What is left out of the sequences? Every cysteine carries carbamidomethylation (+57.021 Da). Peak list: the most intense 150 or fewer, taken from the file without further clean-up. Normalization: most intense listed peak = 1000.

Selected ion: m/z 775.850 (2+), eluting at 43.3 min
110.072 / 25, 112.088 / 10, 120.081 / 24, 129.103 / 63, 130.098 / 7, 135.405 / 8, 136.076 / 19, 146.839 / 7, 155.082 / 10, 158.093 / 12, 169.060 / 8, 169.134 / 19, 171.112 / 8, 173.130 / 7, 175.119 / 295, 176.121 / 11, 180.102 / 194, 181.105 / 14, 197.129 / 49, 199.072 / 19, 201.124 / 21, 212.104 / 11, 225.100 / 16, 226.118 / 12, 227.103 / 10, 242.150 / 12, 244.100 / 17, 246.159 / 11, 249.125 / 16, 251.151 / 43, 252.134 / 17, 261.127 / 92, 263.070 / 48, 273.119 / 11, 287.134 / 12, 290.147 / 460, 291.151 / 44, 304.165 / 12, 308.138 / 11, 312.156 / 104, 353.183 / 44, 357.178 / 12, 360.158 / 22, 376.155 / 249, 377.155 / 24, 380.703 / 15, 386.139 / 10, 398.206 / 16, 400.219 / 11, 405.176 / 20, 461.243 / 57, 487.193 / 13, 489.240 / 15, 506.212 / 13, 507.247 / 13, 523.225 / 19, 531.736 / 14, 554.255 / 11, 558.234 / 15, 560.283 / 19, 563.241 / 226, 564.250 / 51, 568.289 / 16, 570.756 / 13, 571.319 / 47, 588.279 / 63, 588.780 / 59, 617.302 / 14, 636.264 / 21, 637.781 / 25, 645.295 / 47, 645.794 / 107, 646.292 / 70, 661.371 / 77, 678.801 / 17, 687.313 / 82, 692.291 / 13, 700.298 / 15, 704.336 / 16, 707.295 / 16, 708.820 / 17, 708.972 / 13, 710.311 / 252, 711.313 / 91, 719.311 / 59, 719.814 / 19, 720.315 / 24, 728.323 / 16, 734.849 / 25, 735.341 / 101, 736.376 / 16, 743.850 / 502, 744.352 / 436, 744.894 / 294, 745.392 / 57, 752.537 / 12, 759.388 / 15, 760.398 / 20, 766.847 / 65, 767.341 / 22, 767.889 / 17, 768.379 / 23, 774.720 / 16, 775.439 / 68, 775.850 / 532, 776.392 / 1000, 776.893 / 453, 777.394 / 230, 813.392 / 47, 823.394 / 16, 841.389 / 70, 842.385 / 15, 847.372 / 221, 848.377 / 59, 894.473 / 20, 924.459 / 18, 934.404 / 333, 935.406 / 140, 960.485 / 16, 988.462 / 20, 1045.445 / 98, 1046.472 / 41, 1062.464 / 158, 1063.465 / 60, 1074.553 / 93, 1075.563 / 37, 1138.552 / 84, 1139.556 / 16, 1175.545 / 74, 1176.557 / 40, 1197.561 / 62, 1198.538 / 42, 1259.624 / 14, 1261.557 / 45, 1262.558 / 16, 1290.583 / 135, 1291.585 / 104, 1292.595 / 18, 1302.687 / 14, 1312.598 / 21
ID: LM[Oxidation]DLQSHFGTDDR - high
PTMs: oxidation on M2 | Matched intensity: 62% | Bond coverage: 11 of 12 | Measured neutral mass: 1549.685 Da | Stretches of unproven order: G9-T10
Fragment annotation: 775.85: p++ | 743.85: p-CH4SO++ | 290.15: y2 | 744.35: p-CH4SO++ M+1 | 934.40: y8 | 175.12: y1 | 710.31: y6 | 376.16: b3 | 777.39: b7-CH4SO | 563.24: y5 | 847.37: y7 | 1062.46: y9 | 935.41: y8 M+1 | 1290.58: y11 | 645.79: y11++ | 312.16: b3-CH4SO | 1291.59: y11 M+1 | 1045.45: y9-NH3 | 261.13: b2 | 711.31: y6 M+1 | 687.31: b6-NH3 | 1175.55: y10 | 646.29: y11++ M+1 | 841.39: b7 | 766.85: p-H2O++ | 588.28: y10++ | 1197.56: b11-CH4SO | 1063.47: y9 M+1 | 848.38: y7 M+1 | 588.78: y10++ M+1 | 719.31: y12++ | 461.24: a4 | 197.13: b2-CH4SO | 263.07: int M[Oxidation]D | 813.39: a7 | 1261.56: b11 | 291.15: y2 M+1 | 1176.56: y10 M+1 | 110.07: immonium H | 720.32: y12++ M+2 | 377.16: b3 M+1 | 120.08: immonium F | 405.18: y3 | 988.46: b8 | 719.81: y12++ M+1 | 523.23: y9-NH3++ | 1292.60: y11 M+2 | 924.46: b8-CH4SO | 704.34: b6 | 225.10: int SH | 1262.56: b11 M+1 | 842.39: b7 M+1 | 489.24: b4 | 617.30: b5 | 531.74: y9++ | 158.09: y1-NH3 | 357.18: int DLQ | 242.15: int LQ | 176.12: y1 M+1 | 273.12: y2-NH3 | 112.09: immonium R-NH3

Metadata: The sample was taken from Homo sapiens. Experimental condition: treatment: SP1 motif DNA; method: label-free; digestion: trypsin and LysC. Proteolytic enzyme: trypsin. Fragmentation was carried out by HCD.